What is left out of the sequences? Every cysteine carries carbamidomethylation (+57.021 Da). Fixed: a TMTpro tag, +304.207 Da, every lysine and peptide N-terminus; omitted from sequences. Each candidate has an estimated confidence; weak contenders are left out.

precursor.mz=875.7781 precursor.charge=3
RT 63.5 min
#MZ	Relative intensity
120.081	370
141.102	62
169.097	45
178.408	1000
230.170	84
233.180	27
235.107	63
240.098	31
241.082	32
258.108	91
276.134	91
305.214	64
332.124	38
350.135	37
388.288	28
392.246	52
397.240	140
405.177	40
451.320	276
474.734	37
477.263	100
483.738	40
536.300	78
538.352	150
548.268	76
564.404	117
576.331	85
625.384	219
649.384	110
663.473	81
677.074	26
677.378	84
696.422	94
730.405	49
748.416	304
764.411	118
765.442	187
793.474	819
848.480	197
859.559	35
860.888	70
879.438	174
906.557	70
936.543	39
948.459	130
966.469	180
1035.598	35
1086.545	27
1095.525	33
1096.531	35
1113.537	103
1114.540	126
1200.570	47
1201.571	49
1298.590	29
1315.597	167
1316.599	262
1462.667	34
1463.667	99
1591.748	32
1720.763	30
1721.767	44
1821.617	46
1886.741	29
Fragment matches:
- y1, 451.320
- y2, 538.352
- y3, 625.384
- y4, 696.422
- y5, 793.474
- y5^2+, 397.240
- y6, 906.557
- y7, 1035.598
- b1, 392.246
- b3, 536.300
- b4, 649.384
- b5, 764.411
- b6, 879.438
- b7, 966.469
- b8, 1113.537
- b9, 1200.570
- b10, 1315.597
- b11, 1462.667
- b7-18, 948.459
- b8-18, 1095.525
- int. PA-28, 141.102
- int. PA, 169.097
- int. SF, 235.107
- int. QE-18, 240.098
- int. QE, 258.108
- int. FQ, 276.134
- int. DSF-18, 332.124
- int. DSF, 350.135
- int. FQE, 405.177
- Imm-F, 120.081
- cleaved tag, 305.214
- b8-18 13C, 1096.531
- b8 13C, 1114.540
- b9 13C, 1201.571
- b10 13C, 1316.599
Possible peptides: {"SGSLDDSFSDFQELPASSK": "99%"}
PTMs: only the fixed ones | Calculated mass: 2624.3103 Da | Intensity explained: 59% | Cleavages seen: 17 of 18 | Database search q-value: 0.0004 | Protein match: Synergin gamma (SYNRG, Q9UMZ2) | Taxon: Homo sapiens | Observed mass: 2624.312 Da | Stretches of unproven order: G2-S3

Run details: Source species: Homo sapiens. Sample conditions: strain: HCT116; material: cell lysate; extract: soluble fraction after 48-58 °C heat gradient; multiplexed treatments: water control, O-acetyl-ADP-ribose, ADP-ribose, nicotinamide, NAD, AMP (1 mM each). The protein sample was treated with trypsin for digestion. These are HCD spectra acquired on Orbitrap Fusion Lumos.